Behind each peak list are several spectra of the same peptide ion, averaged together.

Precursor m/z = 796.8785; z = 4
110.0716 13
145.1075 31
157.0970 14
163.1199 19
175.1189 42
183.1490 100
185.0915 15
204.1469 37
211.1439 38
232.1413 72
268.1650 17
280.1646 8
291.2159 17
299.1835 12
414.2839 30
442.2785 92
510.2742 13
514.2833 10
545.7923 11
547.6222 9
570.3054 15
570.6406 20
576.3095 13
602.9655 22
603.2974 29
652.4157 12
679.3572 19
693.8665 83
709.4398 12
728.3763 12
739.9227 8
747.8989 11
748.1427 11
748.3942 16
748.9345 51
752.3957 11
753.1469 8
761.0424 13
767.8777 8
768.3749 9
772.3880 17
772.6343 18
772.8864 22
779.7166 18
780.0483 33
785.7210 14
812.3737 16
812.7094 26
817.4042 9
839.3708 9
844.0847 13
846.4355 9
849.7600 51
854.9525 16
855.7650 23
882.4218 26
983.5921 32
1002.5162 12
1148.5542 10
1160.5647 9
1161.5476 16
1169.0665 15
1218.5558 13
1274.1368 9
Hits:
1. (+144.10)-SPLPIGPSSC(+57.02)AS(+79.97)PRS(+79.97)PQAAPSRPFPYR, 55%
2. (+144.10)-SPLPIGPS(+79.97)SC(+57.02)ASPRS(+79.97)PQAAPSRPFPYR, 15%
3. (+144.10)-SPLPIGPSS(+79.97)C(+57.02)ASPRS(+79.97)PQAAPSRPFPYR, 15%
Annotated peaks under the best match: {"cleaved tag": 145.11, "y1": 175.12, "a1": 204.15, "b1": 232.14, "int(PIG)": 268.17, "a3": 414.28, "b3": 442.28, "y8^2": 510.27, "y9^2": 545.79, "y15^3": 602.97, "y15^3 iso1": 603.30, "b5": 652.42, "y5": 679.36, "y12^2": 693.87, "b6": 709.44, "y13-H3PO4^2": 728.38, "p-H3PO4^4": 772.39, "p-H3PO4^4 iso1": 772.63, "p-H3PO4^4 iso2": 772.89, "y15-H3PO4^2": 854.95, "y8-NH3": 1002.52}

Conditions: The biological source of the sample is Mus musculus. How were the ions fragmented? By HCD.